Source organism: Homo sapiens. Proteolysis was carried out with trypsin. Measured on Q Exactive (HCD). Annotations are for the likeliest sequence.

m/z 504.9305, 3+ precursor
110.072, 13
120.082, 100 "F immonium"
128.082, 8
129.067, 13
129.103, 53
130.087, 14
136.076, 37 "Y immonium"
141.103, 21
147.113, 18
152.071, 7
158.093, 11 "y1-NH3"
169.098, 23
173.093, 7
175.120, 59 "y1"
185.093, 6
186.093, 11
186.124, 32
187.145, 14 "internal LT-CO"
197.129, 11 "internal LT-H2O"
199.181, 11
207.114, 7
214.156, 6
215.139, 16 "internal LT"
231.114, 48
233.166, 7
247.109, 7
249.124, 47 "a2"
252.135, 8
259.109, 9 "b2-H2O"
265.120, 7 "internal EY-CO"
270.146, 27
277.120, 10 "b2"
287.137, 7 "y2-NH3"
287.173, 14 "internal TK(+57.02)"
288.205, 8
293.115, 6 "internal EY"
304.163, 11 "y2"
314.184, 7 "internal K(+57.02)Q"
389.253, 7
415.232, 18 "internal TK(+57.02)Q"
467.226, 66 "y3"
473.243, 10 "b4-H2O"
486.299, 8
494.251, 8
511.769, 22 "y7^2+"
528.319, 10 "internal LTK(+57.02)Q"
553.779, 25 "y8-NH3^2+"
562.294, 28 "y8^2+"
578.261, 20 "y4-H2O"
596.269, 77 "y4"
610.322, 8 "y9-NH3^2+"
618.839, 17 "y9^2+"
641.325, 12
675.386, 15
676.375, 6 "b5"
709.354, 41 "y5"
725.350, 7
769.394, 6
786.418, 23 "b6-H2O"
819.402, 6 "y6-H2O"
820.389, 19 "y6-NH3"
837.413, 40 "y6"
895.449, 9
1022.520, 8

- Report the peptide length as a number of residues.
  The peptide has 11 residues.

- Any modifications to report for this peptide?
  Yes. Present: carbamidomethylation on K5.

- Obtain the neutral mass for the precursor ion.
  In daltons, 1511.770, from (m/z − 1.00728) × 3.

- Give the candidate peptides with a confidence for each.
  EFLTK(+57.02)QIEYER (probable, 90%)